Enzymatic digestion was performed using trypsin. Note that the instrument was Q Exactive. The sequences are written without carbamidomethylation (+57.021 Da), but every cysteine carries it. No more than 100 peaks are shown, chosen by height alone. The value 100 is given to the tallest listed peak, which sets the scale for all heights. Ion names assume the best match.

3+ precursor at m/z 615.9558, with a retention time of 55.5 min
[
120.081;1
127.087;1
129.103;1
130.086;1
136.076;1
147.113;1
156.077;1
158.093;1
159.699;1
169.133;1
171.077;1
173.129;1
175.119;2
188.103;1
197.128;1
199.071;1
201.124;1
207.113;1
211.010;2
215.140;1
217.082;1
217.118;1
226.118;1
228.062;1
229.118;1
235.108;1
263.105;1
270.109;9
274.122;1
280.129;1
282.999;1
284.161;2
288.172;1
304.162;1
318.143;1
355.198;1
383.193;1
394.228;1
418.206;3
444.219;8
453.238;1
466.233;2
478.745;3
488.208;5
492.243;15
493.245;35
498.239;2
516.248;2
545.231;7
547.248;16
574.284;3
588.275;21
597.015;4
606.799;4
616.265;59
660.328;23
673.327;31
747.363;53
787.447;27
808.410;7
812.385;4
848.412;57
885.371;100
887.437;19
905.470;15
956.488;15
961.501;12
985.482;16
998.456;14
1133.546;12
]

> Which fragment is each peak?
* 175.119 = y1 +R
* 304.162 = y2 +E
* 418.206 = y3 +N
* 547.248 = y4 +E
* 660.328 = y5 +L
* 747.363 = y6 +S
* 848.412 = y7 +T
* 961.501 = y8 +L
* 1133.546 = y10 +GD
* 488.208 = b4
* 545.231 = b5 +G
* 885.371 = b9
* 998.456 = b10 +L
* 158.093 = y1-NH3
* 606.799 = y11-H2O++
* 173.129 = internal SL-CO
* 197.128 = internal LT-H2O
* 199.071 = internal ES-H2O
* 201.124 = internal SL
* 215.140 = internal LT
* 217.082 = internal ES
* 226.118 = internal GAP
* 229.118 = internal DL
* 270.109 = internal PGD
* 383.193 = internal PGDL

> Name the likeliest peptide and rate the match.
RESDGAPGDLTSLENER (confidence 0.99)

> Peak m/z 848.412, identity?
The peak at m/z 848.412 is the ion y7, which here means the last 7 residues (TSLENER), charge 1+.

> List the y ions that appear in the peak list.
y1, y2, y3, y4, y5, y6, y7, y8 and y10.